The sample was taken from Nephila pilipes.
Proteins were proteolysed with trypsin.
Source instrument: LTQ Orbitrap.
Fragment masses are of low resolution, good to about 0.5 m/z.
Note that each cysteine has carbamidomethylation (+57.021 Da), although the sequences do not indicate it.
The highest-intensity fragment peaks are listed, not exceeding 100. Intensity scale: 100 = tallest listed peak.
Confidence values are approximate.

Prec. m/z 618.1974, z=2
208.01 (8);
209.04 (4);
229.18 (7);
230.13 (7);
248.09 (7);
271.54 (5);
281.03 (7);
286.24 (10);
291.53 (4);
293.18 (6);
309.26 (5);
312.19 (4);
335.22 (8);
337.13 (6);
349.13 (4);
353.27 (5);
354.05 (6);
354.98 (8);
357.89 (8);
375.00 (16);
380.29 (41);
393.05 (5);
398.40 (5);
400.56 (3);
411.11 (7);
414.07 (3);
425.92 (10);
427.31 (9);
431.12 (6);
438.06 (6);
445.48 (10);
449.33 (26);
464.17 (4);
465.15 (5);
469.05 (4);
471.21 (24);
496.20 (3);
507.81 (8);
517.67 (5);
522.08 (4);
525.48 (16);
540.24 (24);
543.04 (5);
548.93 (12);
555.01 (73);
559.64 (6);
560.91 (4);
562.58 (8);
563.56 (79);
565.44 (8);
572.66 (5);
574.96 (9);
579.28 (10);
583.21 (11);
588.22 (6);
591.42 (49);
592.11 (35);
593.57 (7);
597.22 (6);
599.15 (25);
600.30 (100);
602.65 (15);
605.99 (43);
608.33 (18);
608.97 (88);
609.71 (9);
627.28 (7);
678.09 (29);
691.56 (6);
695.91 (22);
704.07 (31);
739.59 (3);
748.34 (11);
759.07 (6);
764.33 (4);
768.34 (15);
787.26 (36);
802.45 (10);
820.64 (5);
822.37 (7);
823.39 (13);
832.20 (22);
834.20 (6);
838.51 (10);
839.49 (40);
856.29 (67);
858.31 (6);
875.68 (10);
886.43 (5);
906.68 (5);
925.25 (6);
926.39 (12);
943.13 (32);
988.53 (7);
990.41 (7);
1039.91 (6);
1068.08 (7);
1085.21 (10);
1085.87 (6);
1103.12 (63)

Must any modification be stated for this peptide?
Negative.

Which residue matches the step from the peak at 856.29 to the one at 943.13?
The peaks are 86.84 apart, matching serine (S) with residue mass 87.03.

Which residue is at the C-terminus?
Asparagine (N).

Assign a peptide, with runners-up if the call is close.
NNGYCSCSCN
Est. probability: 99%

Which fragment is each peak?
* 229.18 = b2
* 286.24 = b3
* 293.18 = y2
* 380.29 = y3
* 431.12 = b4-H2O
* 449.33 = b4
* 522.08 = y4-H2O
* 540.24 = y4
* 608.97 = precursor-H2O++
* 627.28 = y5
* 787.26 = y6
* 856.29 = b7
* 925.25 = b8-H2O
* 926.39 = b8-NH3
* 943.13 = b8
* 1085.21 = b9-H2O
* 1103.12 = b9

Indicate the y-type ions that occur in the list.
y2, y3, y4, y5 and y6.

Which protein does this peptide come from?
Spider venom protein (NPIL_327862, A0A8X6QYZ3), residues 85 to 94; the same sequence is also encoded elsewhere (other genes: 1).